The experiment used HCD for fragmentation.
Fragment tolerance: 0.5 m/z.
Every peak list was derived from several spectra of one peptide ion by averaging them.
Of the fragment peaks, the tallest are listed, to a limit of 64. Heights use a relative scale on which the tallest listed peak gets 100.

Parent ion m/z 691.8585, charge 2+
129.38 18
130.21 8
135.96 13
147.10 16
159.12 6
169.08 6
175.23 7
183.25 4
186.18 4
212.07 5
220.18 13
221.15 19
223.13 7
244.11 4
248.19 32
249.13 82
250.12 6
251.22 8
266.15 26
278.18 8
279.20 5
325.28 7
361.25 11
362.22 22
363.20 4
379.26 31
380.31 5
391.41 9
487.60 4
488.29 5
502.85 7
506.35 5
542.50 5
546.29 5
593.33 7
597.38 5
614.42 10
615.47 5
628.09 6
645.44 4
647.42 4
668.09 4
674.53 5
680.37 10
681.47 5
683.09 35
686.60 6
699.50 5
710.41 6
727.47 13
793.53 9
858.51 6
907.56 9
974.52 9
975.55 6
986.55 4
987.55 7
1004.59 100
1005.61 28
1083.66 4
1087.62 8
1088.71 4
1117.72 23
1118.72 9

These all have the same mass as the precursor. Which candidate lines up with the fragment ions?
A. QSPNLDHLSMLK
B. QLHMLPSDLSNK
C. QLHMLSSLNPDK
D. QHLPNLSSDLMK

D
Compare the matched b and y ions: 3 for A, 6 for B, 7 for C and 14 for D.

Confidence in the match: 0.99
Ions assigned: {"147.10": "y(1) +K", "278.18": "y(2) +M", "391.41": "y(3) +L", "506.35": "y(4) +D", "593.33": "y(5) +S", "680.37": "y(6) +S", "793.53": "y(7) +L", "907.56": "y(8) +N", "1004.59": "y(9) +P", "502.85": "y(9)++", "1117.72": "y(10) +L", "266.15": "b(2) +QH", "379.26": "b(3) +L", "488.29": "y(4)-H2O", "986.55": "y(9)-H2O", "987.55": "y(9)-NH3", "248.19": "b(2)-H2O", "249.13": "b(2)-NH3", "361.25": "b(3)-H2O", "362.22": "b(3)-NH3", "974.52": "b(9)-H2O", "1087.62": "b(10)-H2O", "683.09": "parent-H2O++", "363.20": "b(3)-NH3 iso1", "380.31": "b(3) iso1", "681.47": "y(6) iso1", "1005.61": "y(9) iso1", "1118.72": "y(10) iso1"}